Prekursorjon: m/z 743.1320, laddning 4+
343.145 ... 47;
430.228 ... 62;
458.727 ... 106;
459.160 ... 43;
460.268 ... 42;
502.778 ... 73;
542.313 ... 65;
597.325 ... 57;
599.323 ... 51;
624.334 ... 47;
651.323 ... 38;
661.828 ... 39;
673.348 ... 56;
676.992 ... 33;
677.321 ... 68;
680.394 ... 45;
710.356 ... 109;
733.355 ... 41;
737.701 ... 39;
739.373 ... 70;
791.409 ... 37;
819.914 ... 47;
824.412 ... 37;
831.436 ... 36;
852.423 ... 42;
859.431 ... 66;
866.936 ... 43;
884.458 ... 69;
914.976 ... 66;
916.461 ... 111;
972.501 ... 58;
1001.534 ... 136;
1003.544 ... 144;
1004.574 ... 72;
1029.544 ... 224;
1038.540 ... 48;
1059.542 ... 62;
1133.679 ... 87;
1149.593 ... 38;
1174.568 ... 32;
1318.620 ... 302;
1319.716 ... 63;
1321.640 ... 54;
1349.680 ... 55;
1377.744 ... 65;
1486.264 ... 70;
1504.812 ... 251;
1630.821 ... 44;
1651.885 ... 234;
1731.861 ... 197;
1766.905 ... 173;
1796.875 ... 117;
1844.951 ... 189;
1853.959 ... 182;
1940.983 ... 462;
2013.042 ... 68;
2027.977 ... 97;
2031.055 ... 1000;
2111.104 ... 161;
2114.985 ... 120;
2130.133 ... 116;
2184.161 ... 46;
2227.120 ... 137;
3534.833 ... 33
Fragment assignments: b7++ 458.727, b4 542.313, b5 673.348, y6 680.394, b12++ 733.355, a6 831.436, b6 859.431, b7 916.461, a8 1001.534, y9 1004.574, b8 1029.544, b11 1318.620, y13 1504.812, y14 1651.885, y15 1766.905, y16 1853.959, y17 1940.983, y19 2111.104
Possible peptides:
  KHYLMWGLSSDFWGEKPNLSYIIGK | high, 90%
Chemical formula: C141H205N33O36S
Monoisotopic mass: 2968.4946 Da
Mass error: +1.5 ppm
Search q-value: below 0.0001
Neutral mass: 2968.499 Da
Residues the ladder does not order: K1-L4, W13-K16, P17-L19, S20-K25

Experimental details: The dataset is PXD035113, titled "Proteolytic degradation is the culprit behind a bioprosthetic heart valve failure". The origin of the sample is Homo sapiens. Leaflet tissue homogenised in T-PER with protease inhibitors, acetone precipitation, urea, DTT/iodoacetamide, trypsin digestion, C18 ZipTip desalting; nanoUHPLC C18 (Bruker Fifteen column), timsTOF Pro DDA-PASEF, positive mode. For digestion, trypsin was used.